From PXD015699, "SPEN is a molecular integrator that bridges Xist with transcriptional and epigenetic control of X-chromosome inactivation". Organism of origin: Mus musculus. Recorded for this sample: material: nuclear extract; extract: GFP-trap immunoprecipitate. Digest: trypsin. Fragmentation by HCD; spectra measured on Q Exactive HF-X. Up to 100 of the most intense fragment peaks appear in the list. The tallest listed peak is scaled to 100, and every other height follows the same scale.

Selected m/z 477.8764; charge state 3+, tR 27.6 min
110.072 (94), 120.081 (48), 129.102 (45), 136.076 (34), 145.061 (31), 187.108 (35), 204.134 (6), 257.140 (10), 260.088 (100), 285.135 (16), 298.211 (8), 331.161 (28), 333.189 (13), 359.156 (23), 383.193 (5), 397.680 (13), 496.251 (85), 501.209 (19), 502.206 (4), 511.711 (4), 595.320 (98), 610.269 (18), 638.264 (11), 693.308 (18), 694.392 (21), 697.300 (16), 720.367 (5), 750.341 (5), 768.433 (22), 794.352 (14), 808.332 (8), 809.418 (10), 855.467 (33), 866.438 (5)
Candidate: HFSEHPSMSNMK
P(correct): 0.90
Molecular formula: C60H90N18O19S2; Precursor mass error: +0.2 ppm; Explained intensity: 37%; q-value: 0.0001; Precursor neutral mass: 1430.607 Da; Order not shown by the fragments: H1-F2, S3-E4, M8-K12
Labelled peaks: 110.072 (H immonium), 120.081 (F immonium), 129.102 (y1-H2O), 257.140 (a2), 285.135 (b2), 359.156 (b6-H2O++), 397.680 (y7++), 501.209 (b4), 511.711 (b9-H2O++), 610.269 (y5), 638.264 (b5), 697.300 (y6), 794.352 (y7)